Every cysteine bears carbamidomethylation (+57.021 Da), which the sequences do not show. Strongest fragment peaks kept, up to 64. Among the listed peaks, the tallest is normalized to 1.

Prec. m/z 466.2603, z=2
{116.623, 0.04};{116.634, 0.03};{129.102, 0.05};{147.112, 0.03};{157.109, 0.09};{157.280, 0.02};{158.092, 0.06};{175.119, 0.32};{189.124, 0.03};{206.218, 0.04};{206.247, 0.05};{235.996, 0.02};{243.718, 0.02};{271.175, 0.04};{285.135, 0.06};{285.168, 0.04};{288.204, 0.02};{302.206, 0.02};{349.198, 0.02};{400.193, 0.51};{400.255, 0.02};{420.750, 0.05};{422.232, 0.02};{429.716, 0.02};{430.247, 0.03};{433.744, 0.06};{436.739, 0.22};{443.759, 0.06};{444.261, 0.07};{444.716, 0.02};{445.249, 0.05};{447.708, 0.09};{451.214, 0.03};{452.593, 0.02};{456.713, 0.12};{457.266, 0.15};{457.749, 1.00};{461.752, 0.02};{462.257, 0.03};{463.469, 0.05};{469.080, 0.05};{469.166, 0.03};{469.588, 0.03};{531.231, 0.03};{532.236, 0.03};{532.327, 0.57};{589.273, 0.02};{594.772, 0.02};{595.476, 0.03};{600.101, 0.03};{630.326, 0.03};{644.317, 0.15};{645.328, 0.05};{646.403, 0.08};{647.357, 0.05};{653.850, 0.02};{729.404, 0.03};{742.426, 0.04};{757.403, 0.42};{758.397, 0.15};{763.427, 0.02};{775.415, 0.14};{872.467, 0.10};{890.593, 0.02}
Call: RQDMLLR [confident, 99%]
PTMs: none
Molecular formula: C38H70N14O11S
Monoisotopic mass: 930.5069 Da
Precursor error: -0.9 ppm
Bonds covered: 6 of 6
Precursor neutral mass: 930.506 Da
Order taken from the database: none
Annotated peaks: 175.119 (y1) | 288.204 (y2) | 532.327 (y4) | 647.357 (y5) | 775.415 (y6) | 285.168 (b2) | 400.193 (b3) | 531.231 (b4) | 644.317 (b5) | 757.403 (b6) | 157.109 (y1-H2O) | 158.092 (y1-NH3) | 271.175 (y2-NH3) | 630.326 (y5-NH3) | 758.397 (y6-NH3) | 729.404 (a6) | 457.749 (precursor-NH3(2+))

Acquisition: Recorded for this sample: run type: standard. Method used for fragmentation: HCD. Material: synthetic peptides.